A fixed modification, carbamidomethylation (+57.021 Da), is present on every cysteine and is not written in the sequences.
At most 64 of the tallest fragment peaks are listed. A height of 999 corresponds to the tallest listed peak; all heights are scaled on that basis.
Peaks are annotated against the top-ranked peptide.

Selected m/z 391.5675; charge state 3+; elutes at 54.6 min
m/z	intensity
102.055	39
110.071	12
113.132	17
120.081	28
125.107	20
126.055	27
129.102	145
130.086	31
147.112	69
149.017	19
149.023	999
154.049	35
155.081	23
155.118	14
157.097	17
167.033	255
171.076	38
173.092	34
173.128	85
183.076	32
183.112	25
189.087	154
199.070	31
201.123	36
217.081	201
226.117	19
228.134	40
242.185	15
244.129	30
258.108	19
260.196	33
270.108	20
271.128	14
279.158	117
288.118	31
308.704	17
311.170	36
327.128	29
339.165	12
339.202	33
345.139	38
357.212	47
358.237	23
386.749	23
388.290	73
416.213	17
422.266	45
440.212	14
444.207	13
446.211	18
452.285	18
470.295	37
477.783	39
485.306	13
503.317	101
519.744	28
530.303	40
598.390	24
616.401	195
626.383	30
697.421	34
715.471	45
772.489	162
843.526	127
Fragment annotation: 102.055 (imm E), 129.102 (y1-H2O), 130.086 (y1-NH3), 147.112 (y1), 173.128 (a2), 183.112 (b2-H2O), 201.123 (b2), 228.134 (int AGV), 242.185 (y2-H2O), 258.108 (int EAG), 260.196 (y2), 270.108 (int SEA-H2O), 288.118 (int SEA), 308.704 (y5^2), 345.139 (int SEAG), 357.212 (int LDK), 358.237 (y6^2), 386.749 (y7^2), 388.290 (y3), 422.266 (y8^2), 440.212 (b5-H2O), 470.295 (int LDKL), 477.783 (y9-H2O^2), 485.306 (y4-H2O), 503.317 (y4), 530.303 (y10^2), 598.390 (y5-H2O), 616.401 (y5), 715.471 (y6), 772.489 (y7), 843.526 (y8)
Ranked matches: {"LSEAGVLDKLK": 0.99}
PTMs: none
Precursor mass error: -0.5 ppm
Precursor neutral mass: 1171.681 Da
Order taken from the database: none

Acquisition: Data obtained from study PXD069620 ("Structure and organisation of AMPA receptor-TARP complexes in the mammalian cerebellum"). organism=Sus scrofa domesticus. Experimental condition: material: cerebellar synaptosome AMPA receptor complexes; treatment: GluA4 nanobody (Nb74) pull-down. enzyme=trypsin. The instrument was Q Exactive Plus, and the fragmentation method was HCD.